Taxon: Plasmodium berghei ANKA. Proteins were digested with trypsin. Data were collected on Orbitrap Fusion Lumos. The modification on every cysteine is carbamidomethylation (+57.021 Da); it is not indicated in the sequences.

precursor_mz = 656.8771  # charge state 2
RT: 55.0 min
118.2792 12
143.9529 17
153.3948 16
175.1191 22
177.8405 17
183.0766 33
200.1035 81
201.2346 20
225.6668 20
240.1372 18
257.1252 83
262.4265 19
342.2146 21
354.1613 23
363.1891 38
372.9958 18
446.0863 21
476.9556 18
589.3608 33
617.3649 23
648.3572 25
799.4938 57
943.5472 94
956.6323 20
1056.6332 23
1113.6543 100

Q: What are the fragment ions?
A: 363.19 y3, 589.36 y5, 799.49 y7, 943.55 y9, 1056.63 y10, 1113.65 y11, 200.10 b2, 257.13 b3, 183.08 b2-NH3

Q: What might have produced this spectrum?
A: AQGIGSPILISEK
Posterior probability: 99%

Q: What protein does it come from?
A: Uncharacterized protein (PBANKA_1308000, A0A509AN02), residues 919 to 931.